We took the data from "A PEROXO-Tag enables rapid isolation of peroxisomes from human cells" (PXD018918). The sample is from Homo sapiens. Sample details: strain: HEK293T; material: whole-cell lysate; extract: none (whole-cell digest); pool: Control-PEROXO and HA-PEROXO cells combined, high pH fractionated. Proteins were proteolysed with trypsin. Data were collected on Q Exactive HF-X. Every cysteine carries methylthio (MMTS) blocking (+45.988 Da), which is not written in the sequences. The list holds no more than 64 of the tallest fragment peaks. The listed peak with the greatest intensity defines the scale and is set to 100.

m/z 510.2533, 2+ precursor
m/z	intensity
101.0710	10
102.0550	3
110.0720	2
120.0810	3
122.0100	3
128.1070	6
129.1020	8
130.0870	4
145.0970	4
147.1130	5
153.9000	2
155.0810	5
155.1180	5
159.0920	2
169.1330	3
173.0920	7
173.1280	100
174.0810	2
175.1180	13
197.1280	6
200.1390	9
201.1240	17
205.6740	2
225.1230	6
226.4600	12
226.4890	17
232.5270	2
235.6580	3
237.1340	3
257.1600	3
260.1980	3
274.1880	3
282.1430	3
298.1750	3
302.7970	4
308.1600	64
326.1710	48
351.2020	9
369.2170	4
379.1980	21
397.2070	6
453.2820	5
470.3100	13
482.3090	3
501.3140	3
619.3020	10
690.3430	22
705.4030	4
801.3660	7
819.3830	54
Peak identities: 175.1180 = y1; 274.1880 = y2; 470.3100 = y4; 235.6580 = y4++; 619.3020 = y5; 690.3430 = y6; 819.3830 = y7; 201.1240 = b2; 257.1600 = y2-NH3; 453.2820 = y4-NH3; 801.3660 = y7-H2O; 173.1280 = a2; 169.1330 = internal-PV-CO; 197.1280 = internal-PV; 102.0550 = E immonium
First choice: TVEACPVVR
Estimated probability: 0.99
Molecular formula: C42H74N12O13S2
Monoisotopic mass: 1018.4940 Da
Mass error: -1.9 ppm
Intensity explained: 47%
Backbone bonds with an ion: 6 of 8
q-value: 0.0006
Protein match: Cation-independent mannose-6-phosphate receptor (IGF2R, P11717)
Taxon: Homo sapiens
Observed mass: 1018.492 Da
Order taken from the database: T1-V2, P6-V7